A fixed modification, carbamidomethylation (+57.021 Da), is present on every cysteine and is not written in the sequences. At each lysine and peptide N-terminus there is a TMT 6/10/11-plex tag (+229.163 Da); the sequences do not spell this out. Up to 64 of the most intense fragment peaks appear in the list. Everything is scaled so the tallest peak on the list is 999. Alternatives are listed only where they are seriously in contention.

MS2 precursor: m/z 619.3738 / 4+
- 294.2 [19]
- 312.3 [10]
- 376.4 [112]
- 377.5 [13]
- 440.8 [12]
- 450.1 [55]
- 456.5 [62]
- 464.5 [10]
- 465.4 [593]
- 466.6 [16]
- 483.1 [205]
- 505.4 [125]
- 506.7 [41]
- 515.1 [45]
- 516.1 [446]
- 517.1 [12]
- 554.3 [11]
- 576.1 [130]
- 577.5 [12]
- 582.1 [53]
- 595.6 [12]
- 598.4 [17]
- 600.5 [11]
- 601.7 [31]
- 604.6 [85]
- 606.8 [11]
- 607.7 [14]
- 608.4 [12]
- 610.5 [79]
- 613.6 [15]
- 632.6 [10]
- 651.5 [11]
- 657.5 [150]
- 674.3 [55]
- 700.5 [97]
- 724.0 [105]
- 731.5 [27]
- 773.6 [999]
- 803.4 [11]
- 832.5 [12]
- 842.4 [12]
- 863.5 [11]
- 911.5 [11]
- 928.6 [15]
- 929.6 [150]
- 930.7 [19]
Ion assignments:
y1	376.4
y2	505.4
y4	731.5
y6	929.6
y7 2+	515.1
b8 2+	674.3
b8 3+	450.1
b9 2+	724.0
b9 3+	483.1
b10 2+	773.6
b10 3+	516.1
b12 3+	582.1
b14 3+	657.5
b15 3+	700.5
y6 2+ or y11 3+	465.4
y1 M+1	377.5
y6 M+1	930.7
Best hit: KFGQYAGHVVPTILEK - firm, 99%
PTMs: only the fixed ones; Monoisotopic mass: 2473.4666 Da; Mass error: -0.2 ppm; Share of listed intensity explained: 82%; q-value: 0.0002; Protein: Cytoskeleton-associated protein 5 (Ckap5, A2AGT5); Neutral mass: 2473.466 Da

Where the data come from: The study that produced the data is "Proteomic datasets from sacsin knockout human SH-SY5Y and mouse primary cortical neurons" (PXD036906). Origin (species): Mus musculus. Cleavage enzyme: trypsin. Precursors were fragmented using CID. Fragments were measured at unit resolution, so match them within 0.5 m/z.